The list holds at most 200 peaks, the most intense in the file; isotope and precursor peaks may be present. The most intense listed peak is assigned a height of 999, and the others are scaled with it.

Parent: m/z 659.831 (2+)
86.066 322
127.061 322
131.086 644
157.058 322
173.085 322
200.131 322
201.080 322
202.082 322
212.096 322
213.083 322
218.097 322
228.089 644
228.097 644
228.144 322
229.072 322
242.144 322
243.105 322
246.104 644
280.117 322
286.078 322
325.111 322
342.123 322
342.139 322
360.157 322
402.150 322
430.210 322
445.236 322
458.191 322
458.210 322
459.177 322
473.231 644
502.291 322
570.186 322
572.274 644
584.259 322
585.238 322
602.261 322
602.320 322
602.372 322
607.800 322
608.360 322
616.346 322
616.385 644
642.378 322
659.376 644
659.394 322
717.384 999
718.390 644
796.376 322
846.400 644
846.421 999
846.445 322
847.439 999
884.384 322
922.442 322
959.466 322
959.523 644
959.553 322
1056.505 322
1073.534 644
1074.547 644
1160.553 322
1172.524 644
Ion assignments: 502.29 y4 | 616.35 y5 | 717.38 y6 | 846.42 y7 | 959.52 y8 | 1073.53 y9 | 1160.55 y10 | 246.10 b2 | 360.16 b3 | 473.23 b4 | 602.26 b5 | 1172.52 b10 | 1056.51 y9-NH3 | 572.27 y10-NH3++ | 228.10 b2-H2O | 342.14 b3-H2O | 584.26 b5-H2O | 585.24 b5-NH3 | 131.09 a1 | 445.24 a4 | 458.19 TNNQ internal | 459.18 ETNN internal | 718.39 y6 13C | 1074.55 y9 13C
Putative IDs:
1) (+57.02)-TSNIETNNQIK (prob. 85%)
2) anything else (prob. 15%)
Elemental formula: C53H91N17O22
Measured neutral mass: 1317.647 Da

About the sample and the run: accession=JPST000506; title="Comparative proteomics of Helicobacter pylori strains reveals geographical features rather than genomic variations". Experimental condition: organism: Helicobacter pylori. For digestion, trypsin was used.